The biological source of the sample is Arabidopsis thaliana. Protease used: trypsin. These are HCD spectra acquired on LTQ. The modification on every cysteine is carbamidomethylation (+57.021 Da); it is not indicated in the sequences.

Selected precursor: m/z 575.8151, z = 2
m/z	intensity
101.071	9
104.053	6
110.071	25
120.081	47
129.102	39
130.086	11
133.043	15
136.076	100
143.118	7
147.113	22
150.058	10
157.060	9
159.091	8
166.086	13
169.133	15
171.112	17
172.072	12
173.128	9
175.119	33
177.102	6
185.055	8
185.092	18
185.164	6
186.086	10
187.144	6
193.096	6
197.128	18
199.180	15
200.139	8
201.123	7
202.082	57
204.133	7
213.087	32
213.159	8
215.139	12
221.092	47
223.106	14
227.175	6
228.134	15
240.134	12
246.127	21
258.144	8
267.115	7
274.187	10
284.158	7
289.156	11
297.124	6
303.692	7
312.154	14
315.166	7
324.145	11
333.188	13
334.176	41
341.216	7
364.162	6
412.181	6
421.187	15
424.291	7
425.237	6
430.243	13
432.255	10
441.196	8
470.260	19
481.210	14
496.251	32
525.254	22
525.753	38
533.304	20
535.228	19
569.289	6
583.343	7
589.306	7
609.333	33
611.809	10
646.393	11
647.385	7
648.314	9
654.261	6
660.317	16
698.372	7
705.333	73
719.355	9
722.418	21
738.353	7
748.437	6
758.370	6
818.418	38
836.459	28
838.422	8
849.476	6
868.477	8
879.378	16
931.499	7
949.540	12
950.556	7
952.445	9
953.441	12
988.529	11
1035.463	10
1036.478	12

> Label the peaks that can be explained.
175.119 → y(1)
333.188 → y(3)
496.251 → y(4)
609.333 → y(5)
722.418 → y(6)
836.459 → y(7)
949.540 → y(8)
202.082 → b(2)
315.166 → b(3)
185.055 → b(2)-NH3
412.181 → b(4)-NH3
341.216 → internal LNL
136.076 → imm Y

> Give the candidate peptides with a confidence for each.
SNLNLLYSAR
Chance of being right: 99%